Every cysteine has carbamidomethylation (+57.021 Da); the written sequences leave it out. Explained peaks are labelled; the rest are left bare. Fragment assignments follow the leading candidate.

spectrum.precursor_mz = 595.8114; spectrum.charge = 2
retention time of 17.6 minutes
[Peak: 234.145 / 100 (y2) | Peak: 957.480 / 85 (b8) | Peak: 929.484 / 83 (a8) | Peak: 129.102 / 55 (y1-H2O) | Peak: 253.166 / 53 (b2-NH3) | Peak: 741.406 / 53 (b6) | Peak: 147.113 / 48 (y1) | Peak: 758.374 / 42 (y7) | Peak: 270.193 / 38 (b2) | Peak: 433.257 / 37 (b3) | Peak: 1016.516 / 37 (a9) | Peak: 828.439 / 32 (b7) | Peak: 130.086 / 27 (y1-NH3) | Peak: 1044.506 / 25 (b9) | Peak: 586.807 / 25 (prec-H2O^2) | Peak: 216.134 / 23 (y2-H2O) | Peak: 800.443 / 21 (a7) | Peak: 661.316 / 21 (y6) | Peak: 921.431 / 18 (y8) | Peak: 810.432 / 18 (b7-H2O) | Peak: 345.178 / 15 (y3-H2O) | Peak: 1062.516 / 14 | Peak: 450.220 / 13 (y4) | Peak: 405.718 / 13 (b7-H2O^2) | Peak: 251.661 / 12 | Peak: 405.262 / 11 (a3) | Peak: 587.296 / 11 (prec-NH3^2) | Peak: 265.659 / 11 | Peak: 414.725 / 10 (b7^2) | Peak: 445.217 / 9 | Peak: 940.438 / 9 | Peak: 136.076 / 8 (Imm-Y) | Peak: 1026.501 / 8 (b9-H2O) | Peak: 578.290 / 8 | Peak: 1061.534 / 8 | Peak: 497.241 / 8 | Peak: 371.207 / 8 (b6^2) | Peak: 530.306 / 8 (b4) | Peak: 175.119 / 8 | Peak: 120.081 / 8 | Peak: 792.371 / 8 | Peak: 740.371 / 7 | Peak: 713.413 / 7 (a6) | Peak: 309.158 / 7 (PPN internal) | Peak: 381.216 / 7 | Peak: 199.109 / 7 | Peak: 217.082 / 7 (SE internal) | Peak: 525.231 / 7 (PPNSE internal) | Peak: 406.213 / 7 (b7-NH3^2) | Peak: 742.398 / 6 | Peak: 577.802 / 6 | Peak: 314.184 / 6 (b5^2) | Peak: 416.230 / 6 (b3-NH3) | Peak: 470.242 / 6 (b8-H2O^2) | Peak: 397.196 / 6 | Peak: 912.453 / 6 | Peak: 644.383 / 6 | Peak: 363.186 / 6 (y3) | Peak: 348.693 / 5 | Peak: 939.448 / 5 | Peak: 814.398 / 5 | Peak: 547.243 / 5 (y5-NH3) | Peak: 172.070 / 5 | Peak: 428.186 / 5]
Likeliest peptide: LRYPPNSESK
Probability correct: 0.99
Mods: none; Formula: C52H83N15O17; Theoretical neutral mass: 1189.6091 Da; Intensity explained: 85%; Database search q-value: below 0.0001; Neutral mass: 1189.608 Da

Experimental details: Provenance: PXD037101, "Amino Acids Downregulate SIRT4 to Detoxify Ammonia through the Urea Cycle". The sample was taken from Mus musculus. Sample conditions: material: liver; extract: carbamyl-lysine peptide immunoenrichment. The proteins were cleaved with trypsin. Note that the data were acquired on Orbitrap Fusion Lumos with HCD fragmentation.